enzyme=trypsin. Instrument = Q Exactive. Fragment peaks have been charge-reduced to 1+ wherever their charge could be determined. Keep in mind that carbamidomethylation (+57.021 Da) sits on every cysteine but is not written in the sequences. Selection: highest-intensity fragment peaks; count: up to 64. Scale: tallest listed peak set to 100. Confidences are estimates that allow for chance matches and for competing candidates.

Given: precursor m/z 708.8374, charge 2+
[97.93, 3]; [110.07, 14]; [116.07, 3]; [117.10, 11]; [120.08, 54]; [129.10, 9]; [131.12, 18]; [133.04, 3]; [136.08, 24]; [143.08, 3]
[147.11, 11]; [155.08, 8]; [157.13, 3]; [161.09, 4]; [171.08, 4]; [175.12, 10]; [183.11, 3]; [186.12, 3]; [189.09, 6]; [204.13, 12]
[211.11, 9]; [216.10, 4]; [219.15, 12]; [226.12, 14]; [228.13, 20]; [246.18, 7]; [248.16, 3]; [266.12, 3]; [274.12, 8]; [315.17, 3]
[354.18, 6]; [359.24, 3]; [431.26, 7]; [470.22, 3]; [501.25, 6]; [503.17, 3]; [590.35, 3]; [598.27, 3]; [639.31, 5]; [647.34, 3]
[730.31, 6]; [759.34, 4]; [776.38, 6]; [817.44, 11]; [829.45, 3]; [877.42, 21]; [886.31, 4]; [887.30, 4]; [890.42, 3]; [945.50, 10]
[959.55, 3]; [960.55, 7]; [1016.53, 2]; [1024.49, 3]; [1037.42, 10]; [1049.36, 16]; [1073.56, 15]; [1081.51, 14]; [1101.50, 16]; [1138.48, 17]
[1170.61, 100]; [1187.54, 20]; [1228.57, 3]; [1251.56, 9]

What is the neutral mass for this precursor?
1415.660 Da, the result of (m/z minus 1.00728) times 2.

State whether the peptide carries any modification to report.
No, none.

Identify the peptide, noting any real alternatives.
#1 STFGFTETDNIGK [0.99]

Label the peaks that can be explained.
y1 147.11 | y2 204.13 | y4 431.26 | y6 647.34 | y7 776.38 | y8 877.42 | y9 1024.49 | y10 1081.51 | y11 1228.57 | b2 189.09 | y1-H2O 129.10 | y2-H2O 186.12 | y6-H2O(2+) 315.17 | y7-NH3 759.34 | b2-H2O 171.08 | a2 161.09 | F immonium 120.08

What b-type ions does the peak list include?
b2.

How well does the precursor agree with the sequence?
Theoretical m/z = 708.8357, thus error = +2.4 ppm.

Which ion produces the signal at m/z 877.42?
At m/z 877.42: y8, corresponding to the last 8 residues (TETDNIGK), charge 1+.

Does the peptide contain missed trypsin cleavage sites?
None.